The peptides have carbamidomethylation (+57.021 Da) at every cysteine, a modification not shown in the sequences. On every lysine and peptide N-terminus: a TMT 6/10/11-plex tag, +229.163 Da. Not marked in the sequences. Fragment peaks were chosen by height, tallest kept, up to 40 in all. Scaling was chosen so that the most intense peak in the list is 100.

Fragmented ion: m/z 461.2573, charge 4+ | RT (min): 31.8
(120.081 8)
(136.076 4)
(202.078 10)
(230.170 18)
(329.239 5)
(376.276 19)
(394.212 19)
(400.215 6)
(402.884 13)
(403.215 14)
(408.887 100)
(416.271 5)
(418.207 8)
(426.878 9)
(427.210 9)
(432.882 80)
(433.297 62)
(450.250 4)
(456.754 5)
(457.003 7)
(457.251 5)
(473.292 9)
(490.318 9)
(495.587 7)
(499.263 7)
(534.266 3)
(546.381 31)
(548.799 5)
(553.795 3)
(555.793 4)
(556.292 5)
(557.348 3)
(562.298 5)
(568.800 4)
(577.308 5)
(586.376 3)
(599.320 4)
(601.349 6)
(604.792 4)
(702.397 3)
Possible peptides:
  VSGQTVITAGDLGK with a calcium ion in place of two protons (+37.947 Da) (unlocalised) [high]
Precursor neutral mass: 1841.000 Da
Ions assigned: 230.170 (cleaved tag), 329.239 (b1), 376.276 (y1), 416.271 (b2), 433.297 (y2), 456.754 (precursor-H2O⁴⁺), 457.003 (precursor-NH3⁴⁺), 457.251 (precursor-NH3⁴⁺ M+1), 473.292 (b3), 546.381 (y3), 562.298 (y9-NH3²⁺), 601.349 (b4), 702.397 (b5)

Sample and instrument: The sample was obtained from Chryseobacterium sp. P567. Experimental condition: strain: WX1; material: cells; time: 24 h; medium: doxycycline degradation medium. Enzyme used for proteolysis: trypsin. Peptides were fragmented with HCD and the spectra were recorded on Orbitrap Exploris 480.